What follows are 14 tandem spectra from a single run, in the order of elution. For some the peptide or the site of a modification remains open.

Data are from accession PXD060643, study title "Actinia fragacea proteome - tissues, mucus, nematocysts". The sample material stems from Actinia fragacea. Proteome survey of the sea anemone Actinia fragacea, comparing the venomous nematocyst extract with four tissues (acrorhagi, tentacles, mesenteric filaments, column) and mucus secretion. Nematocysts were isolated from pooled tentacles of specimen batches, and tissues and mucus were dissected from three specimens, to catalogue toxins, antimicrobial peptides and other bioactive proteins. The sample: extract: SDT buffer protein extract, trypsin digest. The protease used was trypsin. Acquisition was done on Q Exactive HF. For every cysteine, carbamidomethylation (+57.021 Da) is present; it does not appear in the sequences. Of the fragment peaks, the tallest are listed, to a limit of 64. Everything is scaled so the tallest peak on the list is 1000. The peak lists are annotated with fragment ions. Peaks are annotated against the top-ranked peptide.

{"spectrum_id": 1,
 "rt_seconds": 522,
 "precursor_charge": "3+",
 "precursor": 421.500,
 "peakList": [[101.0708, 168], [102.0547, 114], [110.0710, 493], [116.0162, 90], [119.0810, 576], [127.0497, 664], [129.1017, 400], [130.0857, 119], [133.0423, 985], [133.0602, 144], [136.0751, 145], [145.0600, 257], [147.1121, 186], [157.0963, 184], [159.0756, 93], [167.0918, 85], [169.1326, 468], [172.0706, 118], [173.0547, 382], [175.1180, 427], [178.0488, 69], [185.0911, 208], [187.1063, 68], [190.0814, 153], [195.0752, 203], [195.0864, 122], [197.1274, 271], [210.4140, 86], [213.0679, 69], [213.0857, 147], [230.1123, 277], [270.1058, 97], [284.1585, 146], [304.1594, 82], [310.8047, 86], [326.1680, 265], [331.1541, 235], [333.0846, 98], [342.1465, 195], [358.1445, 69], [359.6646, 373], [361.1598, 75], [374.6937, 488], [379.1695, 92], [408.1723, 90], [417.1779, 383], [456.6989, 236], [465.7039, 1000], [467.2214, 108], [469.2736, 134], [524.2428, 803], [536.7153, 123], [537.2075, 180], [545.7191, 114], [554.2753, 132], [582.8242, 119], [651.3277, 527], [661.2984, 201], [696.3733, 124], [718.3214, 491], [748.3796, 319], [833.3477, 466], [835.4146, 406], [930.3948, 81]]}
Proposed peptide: no reliable match
Observed mass: 1261.478 Da

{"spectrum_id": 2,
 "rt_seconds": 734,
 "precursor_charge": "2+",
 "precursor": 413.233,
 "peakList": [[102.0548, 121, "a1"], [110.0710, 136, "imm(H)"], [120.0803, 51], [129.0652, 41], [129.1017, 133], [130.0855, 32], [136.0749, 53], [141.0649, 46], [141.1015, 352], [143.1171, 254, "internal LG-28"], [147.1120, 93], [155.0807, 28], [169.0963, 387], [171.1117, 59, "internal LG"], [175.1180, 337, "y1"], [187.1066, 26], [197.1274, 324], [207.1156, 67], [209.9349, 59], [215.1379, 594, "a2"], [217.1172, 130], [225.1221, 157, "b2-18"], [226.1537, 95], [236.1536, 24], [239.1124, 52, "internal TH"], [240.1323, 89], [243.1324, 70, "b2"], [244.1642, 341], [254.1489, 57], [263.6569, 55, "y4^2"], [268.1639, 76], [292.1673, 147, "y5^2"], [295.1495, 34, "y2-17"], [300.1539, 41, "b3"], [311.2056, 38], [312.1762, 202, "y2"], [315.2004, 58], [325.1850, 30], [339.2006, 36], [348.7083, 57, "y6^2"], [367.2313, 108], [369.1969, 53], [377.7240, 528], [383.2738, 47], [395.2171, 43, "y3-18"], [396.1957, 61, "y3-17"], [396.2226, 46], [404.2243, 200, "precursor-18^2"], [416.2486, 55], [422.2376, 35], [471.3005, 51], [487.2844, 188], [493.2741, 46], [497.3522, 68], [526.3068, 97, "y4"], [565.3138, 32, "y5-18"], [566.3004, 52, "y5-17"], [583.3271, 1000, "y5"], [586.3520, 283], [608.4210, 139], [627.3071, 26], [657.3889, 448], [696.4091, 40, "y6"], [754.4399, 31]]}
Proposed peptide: ELGITHR
Est. probability: 0.80
Observed mass: 824.451 Da

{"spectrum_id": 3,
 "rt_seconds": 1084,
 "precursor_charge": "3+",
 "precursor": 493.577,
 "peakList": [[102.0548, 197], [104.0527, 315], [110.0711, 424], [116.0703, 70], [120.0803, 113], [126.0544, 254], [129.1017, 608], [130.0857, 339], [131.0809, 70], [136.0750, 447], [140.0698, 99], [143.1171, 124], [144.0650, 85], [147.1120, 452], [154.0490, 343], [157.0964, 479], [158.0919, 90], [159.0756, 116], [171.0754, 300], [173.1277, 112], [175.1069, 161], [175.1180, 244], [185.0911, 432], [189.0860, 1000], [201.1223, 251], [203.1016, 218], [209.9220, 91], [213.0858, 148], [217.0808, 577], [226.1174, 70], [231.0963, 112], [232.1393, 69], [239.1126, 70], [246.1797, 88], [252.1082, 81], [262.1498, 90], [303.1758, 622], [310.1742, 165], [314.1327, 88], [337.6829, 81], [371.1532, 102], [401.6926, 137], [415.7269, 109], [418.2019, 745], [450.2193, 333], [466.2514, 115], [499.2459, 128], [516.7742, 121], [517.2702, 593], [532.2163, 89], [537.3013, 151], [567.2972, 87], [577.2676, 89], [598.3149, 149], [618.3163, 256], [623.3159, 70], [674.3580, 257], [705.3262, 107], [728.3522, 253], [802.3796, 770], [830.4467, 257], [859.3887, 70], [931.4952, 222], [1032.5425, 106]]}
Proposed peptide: not identified
Observed mass: 1477.709 Da

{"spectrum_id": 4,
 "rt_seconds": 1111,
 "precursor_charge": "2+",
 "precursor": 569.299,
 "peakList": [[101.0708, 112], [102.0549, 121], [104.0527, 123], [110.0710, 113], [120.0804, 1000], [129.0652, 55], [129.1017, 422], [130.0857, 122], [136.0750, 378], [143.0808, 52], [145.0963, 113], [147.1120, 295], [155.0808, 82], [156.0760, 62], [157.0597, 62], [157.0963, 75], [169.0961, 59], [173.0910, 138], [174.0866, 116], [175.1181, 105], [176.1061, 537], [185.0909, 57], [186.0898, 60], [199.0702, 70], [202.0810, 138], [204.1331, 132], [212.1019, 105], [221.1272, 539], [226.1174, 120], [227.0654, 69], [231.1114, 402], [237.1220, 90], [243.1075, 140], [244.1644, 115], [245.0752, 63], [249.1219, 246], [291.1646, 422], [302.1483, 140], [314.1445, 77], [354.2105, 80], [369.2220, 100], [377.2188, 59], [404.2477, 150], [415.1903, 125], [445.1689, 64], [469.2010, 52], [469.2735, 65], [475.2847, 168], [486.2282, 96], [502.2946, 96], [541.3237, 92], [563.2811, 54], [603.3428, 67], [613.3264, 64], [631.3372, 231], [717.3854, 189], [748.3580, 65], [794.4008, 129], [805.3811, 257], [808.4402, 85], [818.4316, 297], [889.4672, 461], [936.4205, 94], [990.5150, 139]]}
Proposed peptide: no confident match
Observed mass: 1136.583 Da

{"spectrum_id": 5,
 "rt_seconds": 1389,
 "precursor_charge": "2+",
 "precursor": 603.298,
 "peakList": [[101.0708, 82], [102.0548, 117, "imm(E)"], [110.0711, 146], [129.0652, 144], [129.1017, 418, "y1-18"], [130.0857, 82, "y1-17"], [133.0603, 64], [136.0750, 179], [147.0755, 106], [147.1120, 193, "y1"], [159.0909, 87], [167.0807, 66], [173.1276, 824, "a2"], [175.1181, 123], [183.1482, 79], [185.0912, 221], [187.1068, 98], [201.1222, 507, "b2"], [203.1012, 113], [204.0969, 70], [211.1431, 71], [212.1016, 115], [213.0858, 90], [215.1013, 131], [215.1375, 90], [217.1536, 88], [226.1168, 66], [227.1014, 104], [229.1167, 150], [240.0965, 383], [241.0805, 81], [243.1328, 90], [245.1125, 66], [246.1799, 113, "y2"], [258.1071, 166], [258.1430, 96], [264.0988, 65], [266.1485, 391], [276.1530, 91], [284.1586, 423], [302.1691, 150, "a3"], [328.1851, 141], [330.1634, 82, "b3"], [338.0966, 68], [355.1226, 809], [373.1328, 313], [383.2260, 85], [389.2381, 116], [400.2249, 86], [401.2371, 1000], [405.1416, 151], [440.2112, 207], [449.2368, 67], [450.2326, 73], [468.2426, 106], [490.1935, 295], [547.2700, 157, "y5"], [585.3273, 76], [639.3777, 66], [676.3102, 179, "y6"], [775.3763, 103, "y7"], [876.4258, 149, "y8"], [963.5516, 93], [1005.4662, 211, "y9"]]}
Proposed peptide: SIETVEGEDVK
Est. probability: 0.98
Observed mass: 1204.581 Da

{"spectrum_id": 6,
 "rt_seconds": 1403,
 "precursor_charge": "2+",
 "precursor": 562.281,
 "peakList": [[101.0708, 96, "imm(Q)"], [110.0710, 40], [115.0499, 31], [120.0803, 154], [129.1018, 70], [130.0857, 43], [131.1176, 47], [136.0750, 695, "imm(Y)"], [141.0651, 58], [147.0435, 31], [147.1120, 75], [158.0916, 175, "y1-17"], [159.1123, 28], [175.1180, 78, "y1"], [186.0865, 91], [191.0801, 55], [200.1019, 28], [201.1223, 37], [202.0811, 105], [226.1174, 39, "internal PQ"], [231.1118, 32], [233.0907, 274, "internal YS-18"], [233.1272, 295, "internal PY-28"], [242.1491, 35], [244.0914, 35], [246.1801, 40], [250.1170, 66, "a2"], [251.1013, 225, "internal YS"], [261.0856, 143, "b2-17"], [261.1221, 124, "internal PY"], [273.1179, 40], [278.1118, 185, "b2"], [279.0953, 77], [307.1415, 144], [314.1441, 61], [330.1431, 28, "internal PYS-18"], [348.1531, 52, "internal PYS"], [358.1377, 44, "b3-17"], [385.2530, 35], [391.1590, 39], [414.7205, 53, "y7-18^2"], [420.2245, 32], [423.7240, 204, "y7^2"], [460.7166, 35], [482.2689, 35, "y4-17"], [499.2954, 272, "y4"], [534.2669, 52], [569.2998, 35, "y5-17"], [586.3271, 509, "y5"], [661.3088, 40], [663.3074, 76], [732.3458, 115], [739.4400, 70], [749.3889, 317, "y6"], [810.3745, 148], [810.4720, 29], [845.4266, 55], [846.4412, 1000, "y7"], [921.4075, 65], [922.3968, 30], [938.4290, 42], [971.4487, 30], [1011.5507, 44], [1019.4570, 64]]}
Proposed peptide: YNPYSPQVR
Est. probability: 0.95
Observed mass: 1122.547 Da

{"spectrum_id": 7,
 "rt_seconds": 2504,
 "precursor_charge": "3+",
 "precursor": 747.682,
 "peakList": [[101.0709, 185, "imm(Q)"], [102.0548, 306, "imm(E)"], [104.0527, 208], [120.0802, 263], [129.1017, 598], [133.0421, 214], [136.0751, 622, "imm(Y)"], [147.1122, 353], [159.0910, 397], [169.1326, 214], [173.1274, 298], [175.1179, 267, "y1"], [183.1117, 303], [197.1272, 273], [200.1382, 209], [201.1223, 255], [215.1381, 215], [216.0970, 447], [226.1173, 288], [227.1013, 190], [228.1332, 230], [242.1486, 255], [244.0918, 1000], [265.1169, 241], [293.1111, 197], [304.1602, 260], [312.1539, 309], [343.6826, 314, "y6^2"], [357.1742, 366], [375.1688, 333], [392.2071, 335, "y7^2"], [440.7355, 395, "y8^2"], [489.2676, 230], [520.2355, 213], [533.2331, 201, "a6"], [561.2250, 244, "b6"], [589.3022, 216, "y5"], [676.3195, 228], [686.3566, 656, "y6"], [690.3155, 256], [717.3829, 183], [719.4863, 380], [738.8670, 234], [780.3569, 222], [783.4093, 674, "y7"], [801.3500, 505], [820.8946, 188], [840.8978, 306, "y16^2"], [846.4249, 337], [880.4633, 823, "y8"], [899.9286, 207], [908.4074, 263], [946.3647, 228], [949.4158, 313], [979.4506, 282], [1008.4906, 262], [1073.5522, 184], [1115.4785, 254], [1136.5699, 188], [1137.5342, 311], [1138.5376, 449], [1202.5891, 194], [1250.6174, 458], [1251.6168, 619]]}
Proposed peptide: GGPEGYPGPSYGNQPPPPYPGR
Est. probability: 0.90
Observed mass: 2240.024 Da

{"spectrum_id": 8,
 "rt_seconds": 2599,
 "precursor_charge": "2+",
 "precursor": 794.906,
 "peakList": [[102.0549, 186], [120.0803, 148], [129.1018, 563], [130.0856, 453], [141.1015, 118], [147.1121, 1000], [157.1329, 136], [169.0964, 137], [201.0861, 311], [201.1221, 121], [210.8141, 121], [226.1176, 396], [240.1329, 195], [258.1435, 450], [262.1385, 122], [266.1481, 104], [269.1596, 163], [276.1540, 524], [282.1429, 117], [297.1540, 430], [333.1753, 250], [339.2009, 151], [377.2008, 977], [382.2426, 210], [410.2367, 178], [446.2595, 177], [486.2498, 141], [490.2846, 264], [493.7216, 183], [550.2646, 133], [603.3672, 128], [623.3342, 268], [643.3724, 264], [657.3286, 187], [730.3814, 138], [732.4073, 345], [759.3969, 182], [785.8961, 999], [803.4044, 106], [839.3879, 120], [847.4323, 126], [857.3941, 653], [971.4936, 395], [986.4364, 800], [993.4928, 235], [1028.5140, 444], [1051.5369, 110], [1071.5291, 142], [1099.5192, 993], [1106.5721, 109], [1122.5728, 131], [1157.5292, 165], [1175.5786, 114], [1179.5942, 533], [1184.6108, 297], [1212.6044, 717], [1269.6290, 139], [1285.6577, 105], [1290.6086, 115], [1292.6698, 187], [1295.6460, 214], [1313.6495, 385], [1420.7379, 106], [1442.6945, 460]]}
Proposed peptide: unidentified
Observed mass: 1587.797 Da

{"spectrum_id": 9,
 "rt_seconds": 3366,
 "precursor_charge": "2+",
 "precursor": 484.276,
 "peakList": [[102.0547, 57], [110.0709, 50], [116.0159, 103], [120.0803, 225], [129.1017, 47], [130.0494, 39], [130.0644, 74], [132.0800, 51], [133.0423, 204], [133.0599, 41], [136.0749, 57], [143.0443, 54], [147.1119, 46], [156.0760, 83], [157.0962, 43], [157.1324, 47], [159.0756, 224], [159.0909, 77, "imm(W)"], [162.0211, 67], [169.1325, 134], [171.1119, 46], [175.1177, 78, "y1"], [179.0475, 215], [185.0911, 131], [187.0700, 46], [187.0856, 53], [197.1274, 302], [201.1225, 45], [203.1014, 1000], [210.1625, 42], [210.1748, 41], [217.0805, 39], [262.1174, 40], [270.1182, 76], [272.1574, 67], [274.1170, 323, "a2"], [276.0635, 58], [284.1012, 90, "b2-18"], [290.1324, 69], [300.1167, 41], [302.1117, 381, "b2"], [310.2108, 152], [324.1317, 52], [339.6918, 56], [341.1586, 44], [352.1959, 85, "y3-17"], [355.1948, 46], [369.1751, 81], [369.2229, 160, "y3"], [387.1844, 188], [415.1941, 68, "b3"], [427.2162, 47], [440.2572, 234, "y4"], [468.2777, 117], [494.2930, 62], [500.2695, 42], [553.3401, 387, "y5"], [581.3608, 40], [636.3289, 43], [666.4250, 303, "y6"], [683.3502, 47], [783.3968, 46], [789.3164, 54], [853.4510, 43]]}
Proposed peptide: DWLLAPPR
Est. probability: 0.75
Observed mass: 966.537 Da

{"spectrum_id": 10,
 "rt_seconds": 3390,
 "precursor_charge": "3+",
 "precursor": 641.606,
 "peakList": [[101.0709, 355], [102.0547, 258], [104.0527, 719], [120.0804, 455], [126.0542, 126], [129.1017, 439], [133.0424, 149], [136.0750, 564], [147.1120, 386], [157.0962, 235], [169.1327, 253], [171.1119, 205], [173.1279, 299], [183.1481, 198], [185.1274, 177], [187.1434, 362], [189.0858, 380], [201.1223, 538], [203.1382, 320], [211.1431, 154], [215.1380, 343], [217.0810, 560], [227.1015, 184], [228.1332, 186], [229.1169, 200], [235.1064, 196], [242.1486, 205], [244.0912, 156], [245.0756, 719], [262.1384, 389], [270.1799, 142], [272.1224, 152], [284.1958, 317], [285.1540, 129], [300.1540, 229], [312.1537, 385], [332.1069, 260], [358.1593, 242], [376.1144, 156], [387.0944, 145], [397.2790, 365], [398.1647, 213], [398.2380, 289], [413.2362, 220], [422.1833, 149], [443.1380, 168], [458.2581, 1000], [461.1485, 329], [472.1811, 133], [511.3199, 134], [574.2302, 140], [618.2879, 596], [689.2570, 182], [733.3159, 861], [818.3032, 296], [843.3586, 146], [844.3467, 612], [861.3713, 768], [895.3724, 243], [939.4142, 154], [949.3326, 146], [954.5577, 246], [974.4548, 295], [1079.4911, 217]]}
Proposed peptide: unidentified
Observed mass: 1921.796 Da

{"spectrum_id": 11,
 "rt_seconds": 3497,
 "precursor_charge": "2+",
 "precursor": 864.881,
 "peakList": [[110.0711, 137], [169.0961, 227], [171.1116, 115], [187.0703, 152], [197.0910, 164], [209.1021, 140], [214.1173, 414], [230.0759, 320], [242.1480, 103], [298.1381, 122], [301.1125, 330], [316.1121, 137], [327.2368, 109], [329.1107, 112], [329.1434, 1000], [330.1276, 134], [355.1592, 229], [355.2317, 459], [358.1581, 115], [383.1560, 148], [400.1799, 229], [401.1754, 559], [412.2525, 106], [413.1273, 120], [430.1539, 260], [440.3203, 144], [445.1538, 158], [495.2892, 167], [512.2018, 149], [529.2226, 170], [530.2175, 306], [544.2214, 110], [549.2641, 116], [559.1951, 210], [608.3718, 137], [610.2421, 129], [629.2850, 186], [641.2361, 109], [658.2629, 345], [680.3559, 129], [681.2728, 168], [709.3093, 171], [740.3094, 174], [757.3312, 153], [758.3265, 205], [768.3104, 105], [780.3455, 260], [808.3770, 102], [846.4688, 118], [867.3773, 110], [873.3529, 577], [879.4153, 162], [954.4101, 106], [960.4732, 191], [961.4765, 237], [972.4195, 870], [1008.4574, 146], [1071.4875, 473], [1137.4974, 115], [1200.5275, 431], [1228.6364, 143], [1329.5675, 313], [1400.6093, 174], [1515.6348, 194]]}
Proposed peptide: not identified
Observed mass: 1727.747 Da

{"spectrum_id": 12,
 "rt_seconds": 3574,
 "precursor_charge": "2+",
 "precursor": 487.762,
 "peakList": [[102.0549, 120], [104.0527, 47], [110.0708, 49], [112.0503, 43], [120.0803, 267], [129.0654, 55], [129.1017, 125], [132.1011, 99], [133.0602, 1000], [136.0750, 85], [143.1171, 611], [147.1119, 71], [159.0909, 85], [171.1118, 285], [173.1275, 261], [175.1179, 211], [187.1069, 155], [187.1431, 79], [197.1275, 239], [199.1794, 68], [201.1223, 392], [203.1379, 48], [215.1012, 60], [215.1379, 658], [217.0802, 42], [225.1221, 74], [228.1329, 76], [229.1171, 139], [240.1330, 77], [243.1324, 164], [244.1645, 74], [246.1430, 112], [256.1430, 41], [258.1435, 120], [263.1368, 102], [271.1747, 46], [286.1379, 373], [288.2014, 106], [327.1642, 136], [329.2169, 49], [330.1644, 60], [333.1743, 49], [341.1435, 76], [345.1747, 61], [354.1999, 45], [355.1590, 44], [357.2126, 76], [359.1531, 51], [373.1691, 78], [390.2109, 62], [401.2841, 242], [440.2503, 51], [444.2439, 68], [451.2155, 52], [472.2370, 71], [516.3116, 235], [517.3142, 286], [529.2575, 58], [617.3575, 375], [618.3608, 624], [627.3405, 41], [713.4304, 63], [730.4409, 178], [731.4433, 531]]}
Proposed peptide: none found
Observed mass: 973.509 Da

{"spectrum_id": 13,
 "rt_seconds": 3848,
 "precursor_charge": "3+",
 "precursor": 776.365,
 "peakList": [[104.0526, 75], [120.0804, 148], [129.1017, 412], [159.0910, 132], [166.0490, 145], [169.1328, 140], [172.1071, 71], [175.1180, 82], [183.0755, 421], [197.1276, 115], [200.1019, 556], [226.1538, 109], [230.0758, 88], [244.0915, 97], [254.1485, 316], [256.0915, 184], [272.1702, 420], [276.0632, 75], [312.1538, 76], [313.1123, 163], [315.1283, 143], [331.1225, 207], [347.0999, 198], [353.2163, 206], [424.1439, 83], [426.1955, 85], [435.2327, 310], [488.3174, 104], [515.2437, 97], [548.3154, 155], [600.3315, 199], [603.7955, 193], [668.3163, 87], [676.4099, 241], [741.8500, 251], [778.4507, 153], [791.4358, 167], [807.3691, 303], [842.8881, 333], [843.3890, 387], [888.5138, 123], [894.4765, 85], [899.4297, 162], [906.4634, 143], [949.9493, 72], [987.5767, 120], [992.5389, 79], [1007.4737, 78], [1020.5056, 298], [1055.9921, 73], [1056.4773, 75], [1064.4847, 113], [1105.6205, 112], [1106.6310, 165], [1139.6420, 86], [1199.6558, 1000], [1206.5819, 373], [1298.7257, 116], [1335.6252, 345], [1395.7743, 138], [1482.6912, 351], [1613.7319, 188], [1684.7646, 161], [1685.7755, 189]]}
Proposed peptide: unassigned
Observed mass: 2326.073 Da

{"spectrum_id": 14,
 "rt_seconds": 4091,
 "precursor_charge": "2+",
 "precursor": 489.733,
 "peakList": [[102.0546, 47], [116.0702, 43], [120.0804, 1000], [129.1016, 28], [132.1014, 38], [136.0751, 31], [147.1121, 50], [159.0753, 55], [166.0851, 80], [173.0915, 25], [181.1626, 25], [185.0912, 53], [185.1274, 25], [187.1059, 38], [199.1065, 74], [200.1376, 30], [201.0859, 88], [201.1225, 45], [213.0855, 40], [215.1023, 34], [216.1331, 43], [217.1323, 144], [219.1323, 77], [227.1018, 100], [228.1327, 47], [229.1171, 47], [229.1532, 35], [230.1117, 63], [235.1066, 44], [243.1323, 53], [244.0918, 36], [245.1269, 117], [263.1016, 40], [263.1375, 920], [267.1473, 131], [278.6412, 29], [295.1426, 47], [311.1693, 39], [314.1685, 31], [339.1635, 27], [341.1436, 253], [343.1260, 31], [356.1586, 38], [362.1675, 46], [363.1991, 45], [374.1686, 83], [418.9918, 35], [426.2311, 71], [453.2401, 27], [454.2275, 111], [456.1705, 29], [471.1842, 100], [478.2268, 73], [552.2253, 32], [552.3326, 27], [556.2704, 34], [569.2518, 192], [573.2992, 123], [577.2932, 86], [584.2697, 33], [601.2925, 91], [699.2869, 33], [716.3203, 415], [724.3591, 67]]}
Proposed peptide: no reliable match
Observed mass: 977.451 Da